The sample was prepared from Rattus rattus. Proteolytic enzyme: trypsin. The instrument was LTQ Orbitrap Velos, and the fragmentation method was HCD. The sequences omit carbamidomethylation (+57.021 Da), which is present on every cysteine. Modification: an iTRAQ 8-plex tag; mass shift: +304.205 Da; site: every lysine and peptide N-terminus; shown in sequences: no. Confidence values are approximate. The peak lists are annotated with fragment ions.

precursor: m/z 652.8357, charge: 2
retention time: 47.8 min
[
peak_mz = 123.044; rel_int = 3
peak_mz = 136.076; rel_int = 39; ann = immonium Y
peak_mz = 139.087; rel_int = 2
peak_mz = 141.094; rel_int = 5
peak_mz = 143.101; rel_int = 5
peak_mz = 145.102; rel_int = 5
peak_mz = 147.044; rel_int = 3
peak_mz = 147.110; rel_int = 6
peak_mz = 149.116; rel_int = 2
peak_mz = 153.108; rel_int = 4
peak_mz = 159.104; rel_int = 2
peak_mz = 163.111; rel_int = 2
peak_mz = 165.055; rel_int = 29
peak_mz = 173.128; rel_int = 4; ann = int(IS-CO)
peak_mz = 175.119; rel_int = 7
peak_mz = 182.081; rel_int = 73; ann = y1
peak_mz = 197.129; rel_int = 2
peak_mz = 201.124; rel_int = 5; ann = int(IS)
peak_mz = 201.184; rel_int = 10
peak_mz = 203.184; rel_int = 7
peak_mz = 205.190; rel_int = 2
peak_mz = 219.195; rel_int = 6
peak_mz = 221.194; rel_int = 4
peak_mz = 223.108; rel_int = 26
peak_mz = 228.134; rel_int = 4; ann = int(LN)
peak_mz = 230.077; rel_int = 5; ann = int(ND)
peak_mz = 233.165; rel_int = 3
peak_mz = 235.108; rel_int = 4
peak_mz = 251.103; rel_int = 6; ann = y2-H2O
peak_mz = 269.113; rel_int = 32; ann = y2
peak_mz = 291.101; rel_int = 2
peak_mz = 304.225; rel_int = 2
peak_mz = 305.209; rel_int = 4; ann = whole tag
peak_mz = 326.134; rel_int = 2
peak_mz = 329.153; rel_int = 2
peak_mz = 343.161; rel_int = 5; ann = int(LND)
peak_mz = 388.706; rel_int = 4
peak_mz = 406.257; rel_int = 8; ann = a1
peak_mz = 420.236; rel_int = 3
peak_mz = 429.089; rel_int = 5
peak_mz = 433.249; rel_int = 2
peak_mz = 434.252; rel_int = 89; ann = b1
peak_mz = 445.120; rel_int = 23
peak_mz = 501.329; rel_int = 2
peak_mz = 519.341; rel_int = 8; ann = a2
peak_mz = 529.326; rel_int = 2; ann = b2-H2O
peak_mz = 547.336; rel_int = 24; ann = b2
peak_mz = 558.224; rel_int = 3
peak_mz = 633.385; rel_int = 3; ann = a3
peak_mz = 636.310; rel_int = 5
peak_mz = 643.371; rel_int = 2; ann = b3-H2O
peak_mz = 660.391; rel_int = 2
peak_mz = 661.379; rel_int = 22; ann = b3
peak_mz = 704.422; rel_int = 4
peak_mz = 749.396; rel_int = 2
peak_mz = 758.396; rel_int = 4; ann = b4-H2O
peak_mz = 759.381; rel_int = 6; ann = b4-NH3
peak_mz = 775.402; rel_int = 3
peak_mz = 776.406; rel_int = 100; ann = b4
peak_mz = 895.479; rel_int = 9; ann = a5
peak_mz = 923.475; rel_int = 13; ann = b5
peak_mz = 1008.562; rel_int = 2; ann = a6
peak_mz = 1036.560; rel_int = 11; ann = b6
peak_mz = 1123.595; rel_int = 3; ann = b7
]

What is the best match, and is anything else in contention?
ELNDFISY [near certain, 99%]

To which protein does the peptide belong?
Protein disulfide-isomerase A3 (Pdia3, P11598, Rattus norvegicus), residues 472 to 479.

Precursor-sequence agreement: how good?
m/z calculated: 652.8374. Resulting error: -2.6 ppm.

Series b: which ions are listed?
b1, b2, b3, b4, b5, b6 and b7.

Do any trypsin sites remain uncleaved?
No site was missed.